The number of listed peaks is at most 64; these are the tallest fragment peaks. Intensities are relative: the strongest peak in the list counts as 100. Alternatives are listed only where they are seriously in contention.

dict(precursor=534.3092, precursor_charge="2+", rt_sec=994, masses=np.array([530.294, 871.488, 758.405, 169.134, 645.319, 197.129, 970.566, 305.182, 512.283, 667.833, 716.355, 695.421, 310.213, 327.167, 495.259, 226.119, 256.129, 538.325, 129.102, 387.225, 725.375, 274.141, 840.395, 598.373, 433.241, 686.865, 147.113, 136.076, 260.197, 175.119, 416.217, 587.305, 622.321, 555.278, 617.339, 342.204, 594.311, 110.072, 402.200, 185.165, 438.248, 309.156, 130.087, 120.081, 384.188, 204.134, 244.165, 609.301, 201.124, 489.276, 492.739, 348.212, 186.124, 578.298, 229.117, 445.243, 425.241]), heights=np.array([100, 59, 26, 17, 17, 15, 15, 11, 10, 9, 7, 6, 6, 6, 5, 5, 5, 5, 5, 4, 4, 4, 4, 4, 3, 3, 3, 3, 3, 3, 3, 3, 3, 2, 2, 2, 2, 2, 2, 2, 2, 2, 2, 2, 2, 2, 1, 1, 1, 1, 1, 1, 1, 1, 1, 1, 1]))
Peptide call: PVILDPQTGK - very strong
PTMs: none
Chemical formula: C48H82N12O15
Explained intensity: 77%
Cleavages seen: 9 of 9
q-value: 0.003
From protein: acetate--CoA ligase (A6XGS5)
Location: 37-46
Measured neutral mass: 1066.604 Da
Order taken from the database: none
Labelled peaks: 147.113 y1 +K | 204.134 y2 +G | 305.182 y3 +T | 433.241 y4 +Q | 530.294 y5 +P | 645.319 y6 +D | 758.405 y7 +L | 871.488 y8 +I | 970.566 y9 +V | 197.129 b2 +PV | 310.213 b3 +I | 538.325 b5 +LD | 129.102 y1-H2O | 130.087 y1-NH3 | 186.124 y2-H2O | 416.217 y4-NH3 | 512.283 y5-H2O | 169.134 a2 | 201.124 int(LD-CO) | 226.119 int(PQ) | 229.117 int(LD) | 309.156 int(PQT-H2O) | 327.167 int(PQT) | 342.204 int(ILD) | 384.188 int(PQTG)

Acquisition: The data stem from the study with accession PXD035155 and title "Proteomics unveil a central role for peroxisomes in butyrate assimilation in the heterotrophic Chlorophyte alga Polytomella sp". The sample comes from Polytomella sp. SAG 198.80. Protease for the digest: trypsin. Source instrument: Q Exactive HF.